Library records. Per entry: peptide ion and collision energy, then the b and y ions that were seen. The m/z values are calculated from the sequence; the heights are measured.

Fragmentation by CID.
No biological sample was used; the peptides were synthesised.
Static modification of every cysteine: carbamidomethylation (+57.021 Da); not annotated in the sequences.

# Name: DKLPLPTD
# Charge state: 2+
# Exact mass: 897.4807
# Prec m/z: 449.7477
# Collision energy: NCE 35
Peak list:
> 134.045 [2.0] (y1)
> 235.092 [5.0] (y2)
> 244.129 [15.0] (b2)
> 332.145 [97.0] (y3)
> 332.705 [12.0] (b6(2+))
> 357.213 [31.0] (b3)
> 383.229 [20.0] (b7(2+))
> 454.266 [2.0] (b4)
> 542.282 [51.0] (y5)
> 567.350 [100.0] (b5)
> 655.366 [30.0] (y6)
> 664.403 [5.0] (b6)
> 765.451 [10.0] (b7)

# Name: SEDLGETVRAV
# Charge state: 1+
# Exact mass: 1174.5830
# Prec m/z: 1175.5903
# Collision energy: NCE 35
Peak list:
> 545.341 [7.0] (y5)
> 731.405 [2.0] (y7)
> 844.489 [100.0] (y8)
> 959.516 [22.0] (y9)
> 987.474 [10.0] (b9)
> 1058.511 [4.0] (b10)

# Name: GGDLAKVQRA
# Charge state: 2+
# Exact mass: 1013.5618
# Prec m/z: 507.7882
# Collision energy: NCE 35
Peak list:
> 230.077 [17.9] (b3)
> 246.156 [5.1] (y2)
> 301.193 [10.3] (y5(2+))
> 336.711 [7.7] (y6(2+))
> 343.161 [12.8] (b4)
> 374.215 [33.3] (y3)
> 393.253 [53.9] (y7(2+))
> 414.198 [28.2] (b5)
> 450.767 [23.1] (y8(2+))
> 463.264 [41.0] (b9(2+))
> 473.283 [100.0] (y4)
> 479.277 [15.4] (y9(2+))
> 542.293 [7.7] (b6)
> 601.378 [79.5] (y5)
> 641.362 [23.1] (b7)
> 672.415 [56.4] (y6)
> 769.420 [5.1] (b8)
> 785.499 [2.6] (y7)

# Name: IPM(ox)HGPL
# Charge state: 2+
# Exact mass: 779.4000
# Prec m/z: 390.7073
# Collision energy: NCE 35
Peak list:
> 132.102 [2.0] (y1)
> 211.144 [3.0] (b2)
> 229.155 [8.0] (y2)
> 276.634 [1.0] (b5(2+))
> 286.176 [8.0] (y3)
> 325.160 [17.0] (b6(2+))
> 334.165 [100.0] (y6(2+))
> 423.235 [2.0] (y4)
> 495.238 [8.0] (b4)
> 552.260 [7.0] (b5)
> 570.270 [9.0] (y5)
> 649.313 [6.0] (b6)
> 667.323 [35.0] (y6)

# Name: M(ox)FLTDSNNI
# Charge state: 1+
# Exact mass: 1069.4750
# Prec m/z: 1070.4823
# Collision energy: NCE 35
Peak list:
> 360.188 [1.0] (y3)
> 408.195 [38.0] (b3)
> 447.220 [4.0] (y4)
> 509.243 [24.0] (b4)
> 562.247 [10.0] (y5)
> 624.270 [57.0] (b5)
> 663.294 [55.0] (y6)
> 711.302 [27.0] (b6)
> 776.378 [45.0] (y7)
> 825.345 [39.0] (b7)
> 923.447 [23.0] (y8)
> 939.388 [100.0] (b8)

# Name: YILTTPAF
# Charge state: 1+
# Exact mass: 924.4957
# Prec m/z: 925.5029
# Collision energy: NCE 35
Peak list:
> 334.176 [16.5] (y3)
> 390.239 [12.4] (b3)
> 435.224 [16.5] (y4)
> 491.286 [6.2] (b4)
> 536.271 [17.5] (y5)
> 592.334 [53.6] (b5)
> 649.356 [15.5] (y6)
> 689.387 [7.2] (b6)
> 760.424 [100.0] (b7)